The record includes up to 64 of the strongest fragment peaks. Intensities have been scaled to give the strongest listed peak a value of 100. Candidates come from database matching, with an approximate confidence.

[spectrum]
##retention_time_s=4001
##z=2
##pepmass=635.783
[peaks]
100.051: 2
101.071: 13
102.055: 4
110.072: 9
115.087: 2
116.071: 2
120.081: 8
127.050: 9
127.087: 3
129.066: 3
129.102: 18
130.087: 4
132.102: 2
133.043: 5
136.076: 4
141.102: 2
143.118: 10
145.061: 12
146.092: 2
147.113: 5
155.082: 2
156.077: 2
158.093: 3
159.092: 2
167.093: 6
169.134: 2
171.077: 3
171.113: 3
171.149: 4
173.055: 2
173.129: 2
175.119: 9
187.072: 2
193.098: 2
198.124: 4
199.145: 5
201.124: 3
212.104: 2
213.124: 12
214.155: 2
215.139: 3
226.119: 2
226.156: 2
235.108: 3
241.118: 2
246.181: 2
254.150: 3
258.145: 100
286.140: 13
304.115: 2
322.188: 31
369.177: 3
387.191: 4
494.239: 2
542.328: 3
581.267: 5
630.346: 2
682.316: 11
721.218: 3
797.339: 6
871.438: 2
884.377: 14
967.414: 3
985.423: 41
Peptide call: [Carbamidomethyl]-DITSDTSGDFR, probability 80%; D[Carbamidomethyl]ITSDTSGDFR, probability 10%
Source protein: Annexin A1 (ANXA1, P04083)
Taxon: Homo sapiens
Observed mass: 1269.551 Da
Annotated peaks for the first candidate: immonium F = 120.08, a1 = 145.06, y1-NH3 = 158.09, b1 = 173.06, y1 = 175.12, int IT = 215.14, a2 = 258.15, b2 = 286.14, int TSD = 304.12, y2 = 322.19, b3-H2O = 369.18, b3 = 387.19, y4 = 494.24, y5 = 581.27, y6 = 682.32, y7 = 797.34, y8 = 884.38, y9-H2O = 967.41, y9 = 985.42

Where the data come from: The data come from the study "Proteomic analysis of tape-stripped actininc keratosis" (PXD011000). The biological source of the sample is Homo sapiens. Experimental condition: material: skin stratum corneum (tape strip); clinical group: actinic keratosis lesion. Digestion protease: trypsin. Measured on Q Exactive (HCD).